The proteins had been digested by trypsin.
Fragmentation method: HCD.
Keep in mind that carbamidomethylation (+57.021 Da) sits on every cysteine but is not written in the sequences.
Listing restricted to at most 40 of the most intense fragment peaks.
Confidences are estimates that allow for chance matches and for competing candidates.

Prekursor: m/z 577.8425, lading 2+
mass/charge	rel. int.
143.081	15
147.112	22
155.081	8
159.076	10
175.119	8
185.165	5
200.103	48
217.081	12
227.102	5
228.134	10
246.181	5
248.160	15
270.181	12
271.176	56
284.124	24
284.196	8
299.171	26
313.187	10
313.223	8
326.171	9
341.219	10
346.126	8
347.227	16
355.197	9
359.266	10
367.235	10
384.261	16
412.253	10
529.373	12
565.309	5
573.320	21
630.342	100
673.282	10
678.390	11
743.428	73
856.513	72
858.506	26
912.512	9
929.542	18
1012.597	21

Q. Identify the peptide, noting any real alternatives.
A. AAGVLLGPEVTK
Match confidence: 0.99

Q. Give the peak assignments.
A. 630.342 y(6), 743.428 y(7), 856.513 y(8), 271.176 a(4), 200.103 b(3), 299.171 b(4), 284.124 internal GPE, 147.112 y(1), 573.320 y(5), 1012.597 y(10), 347.227 y(3), 384.261 a(5), 248.160 y(2), 143.081 b(2), 270.181 internal GVL, 228.134 internal AGV, 412.253 b(5), 341.219 internal AGVL, 326.171 internal PEV, 155.081 internal GP, 284.196 internal LLG, 227.102 internal PE
Another precursor seems to contribute: SAQSSETIANNTGILVK, 3+, precursor 578.31. Ions: 159.076 b(2), 246.181 y(2), 359.266 y(3), 529.373 y(5), 858.506 y(8), 929.542 y(9)